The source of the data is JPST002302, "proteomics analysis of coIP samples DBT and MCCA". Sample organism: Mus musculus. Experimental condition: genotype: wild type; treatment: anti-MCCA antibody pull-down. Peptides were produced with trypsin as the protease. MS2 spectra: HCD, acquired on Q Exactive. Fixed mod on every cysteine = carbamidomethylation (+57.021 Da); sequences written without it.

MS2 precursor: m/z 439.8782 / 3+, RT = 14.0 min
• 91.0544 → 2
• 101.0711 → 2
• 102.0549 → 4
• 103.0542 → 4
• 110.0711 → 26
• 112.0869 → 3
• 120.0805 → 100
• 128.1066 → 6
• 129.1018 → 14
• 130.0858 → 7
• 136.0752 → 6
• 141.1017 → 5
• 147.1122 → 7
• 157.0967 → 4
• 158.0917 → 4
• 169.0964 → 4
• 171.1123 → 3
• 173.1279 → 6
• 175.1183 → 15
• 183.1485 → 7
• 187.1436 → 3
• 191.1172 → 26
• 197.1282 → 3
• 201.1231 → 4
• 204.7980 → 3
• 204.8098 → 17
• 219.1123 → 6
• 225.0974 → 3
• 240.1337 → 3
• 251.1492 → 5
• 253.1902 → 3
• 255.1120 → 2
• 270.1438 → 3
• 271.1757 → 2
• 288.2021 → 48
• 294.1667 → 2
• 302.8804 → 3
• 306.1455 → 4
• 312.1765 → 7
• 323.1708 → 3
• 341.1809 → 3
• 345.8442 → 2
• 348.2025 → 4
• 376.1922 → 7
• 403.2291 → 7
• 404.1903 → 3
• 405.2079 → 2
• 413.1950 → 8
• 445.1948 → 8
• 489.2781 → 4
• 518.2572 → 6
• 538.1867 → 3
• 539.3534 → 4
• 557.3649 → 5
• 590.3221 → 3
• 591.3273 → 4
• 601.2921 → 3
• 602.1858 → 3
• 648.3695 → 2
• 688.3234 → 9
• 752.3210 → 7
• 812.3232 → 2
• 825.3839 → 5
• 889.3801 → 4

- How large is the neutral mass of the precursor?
  In daltons, 1316.613, from (m/z − 1.00728) × 3.

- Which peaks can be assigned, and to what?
  y1 +R = 175.12; y2 +L = 288.20; y3 +D = 403.23; y4 +N[Deamidated] = 518.26; y6 +SM[Oxidation] = 752.32; y7 +H = 889.38; y7++ = 445.19; b2 +FA = 219.11; y1-NH3 = 158.09; y2-NH3 = 271.18; y5-CH4SO = 601.29; y6-CH4SO = 688.32; y7-CH4SO = 825.38; y7-CH4SO++ = 413.20; a2 = 191.12; int AP-CO = 141.10; int AP = 169.10; int HS = 225.10; int LH = 251.15; int PLH = 348.20; imm. H = 110.07; imm. R-NH3 = 112.09; imm. F = 120.08

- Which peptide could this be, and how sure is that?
  FAPLHSM[Oxidation]N[Deamidated]DLR (prob. 0.99)

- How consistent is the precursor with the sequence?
  Referenced to the computed m/z of 439.8801, the error is -4.2 ppm.